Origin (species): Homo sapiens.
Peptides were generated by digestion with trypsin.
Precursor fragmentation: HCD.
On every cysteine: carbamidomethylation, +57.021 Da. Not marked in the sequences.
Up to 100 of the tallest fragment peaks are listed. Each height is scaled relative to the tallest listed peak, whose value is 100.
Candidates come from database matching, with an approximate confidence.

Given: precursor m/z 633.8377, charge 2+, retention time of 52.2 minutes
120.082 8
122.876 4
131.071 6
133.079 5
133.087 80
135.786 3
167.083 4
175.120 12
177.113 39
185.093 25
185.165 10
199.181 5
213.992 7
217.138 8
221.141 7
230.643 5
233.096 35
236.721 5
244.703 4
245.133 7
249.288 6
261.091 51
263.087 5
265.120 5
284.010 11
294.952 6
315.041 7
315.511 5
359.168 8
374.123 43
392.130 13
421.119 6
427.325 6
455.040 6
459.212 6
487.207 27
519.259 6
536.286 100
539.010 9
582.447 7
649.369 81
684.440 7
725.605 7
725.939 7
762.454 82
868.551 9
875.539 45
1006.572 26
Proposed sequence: EMMLLLPTYR, very strong, 99%
Mods: none
Precursor error: +7.6 ppm
Explained intensity: 62%
Bonds covered: 6 of 9
Measured neutral mass: 1265.661 Da
Order not shown by the fragments: E1-M2, P7-Y9
Peaks accounted for: 175.12 y1 | 217.14 ML-CO internal | 233.10 a2 | 245.13 ML internal | 261.09 b2 | 263.09 MM internal | 265.12 TY internal | 374.12 b3-H2O | 392.13 b3 | 487.21 b4-H2O | 519.26 y4-NH3 | 536.29 y4 | 649.37 y5 | 762.45 y6 | 875.54 y7 | 1006.57 y8